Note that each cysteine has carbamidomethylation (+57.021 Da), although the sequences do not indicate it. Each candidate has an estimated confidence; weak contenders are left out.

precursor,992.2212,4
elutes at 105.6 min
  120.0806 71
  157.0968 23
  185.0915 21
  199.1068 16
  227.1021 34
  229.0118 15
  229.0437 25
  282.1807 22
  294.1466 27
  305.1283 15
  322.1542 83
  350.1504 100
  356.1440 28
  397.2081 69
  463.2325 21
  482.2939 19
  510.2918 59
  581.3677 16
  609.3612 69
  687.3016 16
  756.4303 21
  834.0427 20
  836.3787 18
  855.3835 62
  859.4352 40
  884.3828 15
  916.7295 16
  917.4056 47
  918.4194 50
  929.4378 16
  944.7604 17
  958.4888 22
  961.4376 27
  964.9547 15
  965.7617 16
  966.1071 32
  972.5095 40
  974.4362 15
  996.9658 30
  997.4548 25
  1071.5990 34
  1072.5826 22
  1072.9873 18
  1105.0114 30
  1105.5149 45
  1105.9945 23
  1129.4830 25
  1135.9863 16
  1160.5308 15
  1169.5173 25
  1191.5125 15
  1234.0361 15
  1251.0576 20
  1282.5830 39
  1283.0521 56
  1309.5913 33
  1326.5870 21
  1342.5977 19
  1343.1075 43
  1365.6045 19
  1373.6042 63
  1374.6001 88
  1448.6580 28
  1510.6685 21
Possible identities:
* WYIPLADLVFPSPEESEASPQVHPFPDHELEDM[Oxidation]K | very strong, 99%
Mods: oxidation on M33 | Chemical formula: C182H261N41O57S | Calculated mass: 3964.8506 Da | Mass error: +1.3 ppm | Backbone bonds with an ion: 18 of 33 | Source protein: Active breakpoint cluster region-related protein (ABR, Q12979) | Location: 348-381 | Organism: Homo sapiens | Neutral mass: 3964.856 Da | Order not shown by the fragments: W1-Y2, P4-D7, S16-E17, S19-V22, P24-F25, P26-D27, H28-D32, M33-K34
Fragment ions: y(2) (294.1466); y(7) (917.4056); y(9) (1129.4830); y(11) (1373.6042); y(11)²⁺ (687.3016); y(12) (1510.6685); y(16)²⁺ (961.4376); y(17)²⁺ (996.9658); y(19)²⁺ (1105.0114); y(20)²⁺ (1169.5173); y(21)²⁺ (1234.0361); y(22)²⁺ (1282.5830); y(22)³⁺ (855.3835); y(23)³⁺ (884.3828); y(24)²⁺ (1374.6001); y(24)³⁺ (916.7295); y(25)³⁺ (965.7617); b(2) (350.1504); b(3) (463.2325); b(7) (859.4352); b(8) (972.5095); b(9) (1071.5990); y(16)-CH4SO²⁺ (929.4378); y(17)-CH4SO²⁺ (964.9547); y(20)-H2O²⁺ (1160.5308); y(24)-H2O²⁺ (1365.6045); a(2) (322.1542); int PS-CO (157.0968); int PS (185.0915); int PE-CO (199.1068); int PE (227.1021); int PLA (282.1807); int PEE (356.1440); int PLAD (397.2081); int PLADL (510.2918); int PLADLV (609.3612); imm(F) (120.0806); y(19)²⁺ M+1 (1105.5149)

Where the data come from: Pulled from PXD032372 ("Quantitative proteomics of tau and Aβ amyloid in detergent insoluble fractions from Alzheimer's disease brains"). The sample analysed here came from Homo sapiens. Sample details: material: frontal cortex; clinical group: Alzheimer's disease. Digested with trypsin. Mass spectrometer Orbitrap Eclipse, fragmentation HCD.